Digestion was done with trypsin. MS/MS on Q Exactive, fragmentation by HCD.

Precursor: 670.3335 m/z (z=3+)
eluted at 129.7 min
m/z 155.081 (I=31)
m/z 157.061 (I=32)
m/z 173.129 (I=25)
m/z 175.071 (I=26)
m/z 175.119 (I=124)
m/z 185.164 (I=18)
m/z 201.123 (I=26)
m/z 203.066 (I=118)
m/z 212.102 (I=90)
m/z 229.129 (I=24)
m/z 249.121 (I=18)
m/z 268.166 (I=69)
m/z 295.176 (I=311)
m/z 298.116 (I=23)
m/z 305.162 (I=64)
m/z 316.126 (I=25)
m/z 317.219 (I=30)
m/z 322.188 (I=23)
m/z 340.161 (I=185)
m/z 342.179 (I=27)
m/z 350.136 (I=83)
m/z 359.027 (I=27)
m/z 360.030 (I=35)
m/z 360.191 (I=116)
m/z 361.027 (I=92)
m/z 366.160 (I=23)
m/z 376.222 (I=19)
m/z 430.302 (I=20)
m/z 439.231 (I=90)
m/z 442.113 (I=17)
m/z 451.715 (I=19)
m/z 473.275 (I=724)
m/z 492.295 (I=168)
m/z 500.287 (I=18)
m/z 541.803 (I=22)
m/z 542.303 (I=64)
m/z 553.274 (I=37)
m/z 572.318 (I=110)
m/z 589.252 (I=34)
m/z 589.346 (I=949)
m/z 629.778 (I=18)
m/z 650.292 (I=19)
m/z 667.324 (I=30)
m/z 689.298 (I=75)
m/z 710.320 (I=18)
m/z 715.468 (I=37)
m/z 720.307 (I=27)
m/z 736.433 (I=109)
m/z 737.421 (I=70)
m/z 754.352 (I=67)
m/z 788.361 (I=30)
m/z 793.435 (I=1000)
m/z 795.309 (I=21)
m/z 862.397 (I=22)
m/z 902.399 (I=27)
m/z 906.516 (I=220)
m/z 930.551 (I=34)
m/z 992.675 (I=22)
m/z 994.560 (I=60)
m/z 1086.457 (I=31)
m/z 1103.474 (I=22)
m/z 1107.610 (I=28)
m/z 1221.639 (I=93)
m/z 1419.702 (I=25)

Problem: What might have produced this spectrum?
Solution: SDFPNQVNNSLGFPGIFR, probability 0.99

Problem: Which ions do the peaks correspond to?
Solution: 155.081 is int. PG, 173.129 is int. SL-CO, 175.071 is a2+, 175.119 is y1+, 201.123 is int. SL, 203.066 is b2+, 212.102 is int. PN, 268.166 is int. PGI, 295.176 is y5++, 298.116 is int. NNS-H2O, 305.162 is y2-NH3+, 316.126 is int. NNS, 322.188 is y2+, 340.161 is int. PNQ, 342.179 is int. NQV, 350.136 is b3+, 439.231 is int. PNQV, 492.295 is y4+, 553.274 is int. PNQVN, 572.318 is y5-NH3+, 589.346 is y5+, 689.298 is b6+, 788.361 is b7+, 793.435 is y7+, 902.399 is b8+, 906.516 is y8+, 1086.457 is b10-NH3+, 1103.474 is b10+, 1107.610 is y10+, 1221.639 is y11+

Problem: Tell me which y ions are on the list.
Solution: y1, y2, y4, y5, y7, y8, y10 and y11.

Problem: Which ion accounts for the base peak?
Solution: The ion y7+ accounts for m/z 793.435: the last 7 residues (GFPGIFR), charge 1+.

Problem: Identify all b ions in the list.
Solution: b2, b3, b6, b7, b8 and b10.